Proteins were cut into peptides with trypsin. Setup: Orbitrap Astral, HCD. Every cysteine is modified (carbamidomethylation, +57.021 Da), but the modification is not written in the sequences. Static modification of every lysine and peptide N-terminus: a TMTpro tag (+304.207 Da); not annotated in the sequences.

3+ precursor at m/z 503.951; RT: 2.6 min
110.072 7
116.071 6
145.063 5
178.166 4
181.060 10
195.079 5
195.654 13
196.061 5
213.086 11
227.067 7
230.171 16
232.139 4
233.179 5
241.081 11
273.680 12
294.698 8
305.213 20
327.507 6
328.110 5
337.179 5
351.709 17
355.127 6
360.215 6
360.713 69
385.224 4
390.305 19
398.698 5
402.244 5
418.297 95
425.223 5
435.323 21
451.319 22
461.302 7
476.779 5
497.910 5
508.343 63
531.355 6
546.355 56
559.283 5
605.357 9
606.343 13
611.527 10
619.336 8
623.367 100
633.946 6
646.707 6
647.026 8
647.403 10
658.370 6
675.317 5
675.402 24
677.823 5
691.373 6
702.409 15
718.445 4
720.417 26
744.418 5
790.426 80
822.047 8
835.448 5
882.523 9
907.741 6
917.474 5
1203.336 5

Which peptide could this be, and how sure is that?
IQEDPN[Deamidated]GK
Certainty: 99%

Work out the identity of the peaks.
451.319: y1, 508.343: y2, 623.367: y3, 720.417: y4, 360.713: y4++, 835.448: y5, 418.297: b1, 546.355: b2, 675.402: b3, 790.426: b4, 605.357: y3-H2O, 606.343: y3-NH3, 702.409: y4-H2O, 658.370: b3-NH3, 390.305: a1, 647.403: a3, 213.086: DP internal, 305.213: intact tag

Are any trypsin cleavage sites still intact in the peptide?
None present.